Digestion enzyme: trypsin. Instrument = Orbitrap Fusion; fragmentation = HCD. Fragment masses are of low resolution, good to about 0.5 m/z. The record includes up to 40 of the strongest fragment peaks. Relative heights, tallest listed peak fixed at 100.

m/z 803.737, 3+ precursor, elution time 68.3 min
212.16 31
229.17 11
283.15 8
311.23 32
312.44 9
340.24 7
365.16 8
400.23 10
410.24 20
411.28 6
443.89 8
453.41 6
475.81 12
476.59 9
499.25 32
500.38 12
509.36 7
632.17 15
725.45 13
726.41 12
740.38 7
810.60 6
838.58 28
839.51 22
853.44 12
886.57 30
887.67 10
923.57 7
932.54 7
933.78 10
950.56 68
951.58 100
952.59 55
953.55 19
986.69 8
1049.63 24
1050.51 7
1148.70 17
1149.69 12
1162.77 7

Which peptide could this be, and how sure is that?
HDFVPELIPNVVVPSDM[Oxidation]DELK
Confidence in the match: 0.99
Competing matches: none

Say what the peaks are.
400.23 b(3)
475.81 y(8)++
499.25 b(4)
500.38 b(4) isotope
725.45 b(6)
810.60 a(7)
838.58 b(7)
853.44 y(7)
923.57 a(8)
932.54 y(8)-H2O
950.56 y(8)
951.58 b(8)
952.59 b(8) isotope
1049.63 y(9)
1050.51 y(9) isotope
1148.70 y(10)
1149.69 y(10) isotope
1162.77 b(10)

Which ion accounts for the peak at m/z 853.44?
At m/z 853.44: y(7), corresponding to the last 7 residues (SDMDELK), charge 1+.

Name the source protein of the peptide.
ATP-dependent RNA helicase DEAH11, chloroplastic (At4g01020, P0CE10), residues 156 to 176 (other genes whose proteins hold it: 2).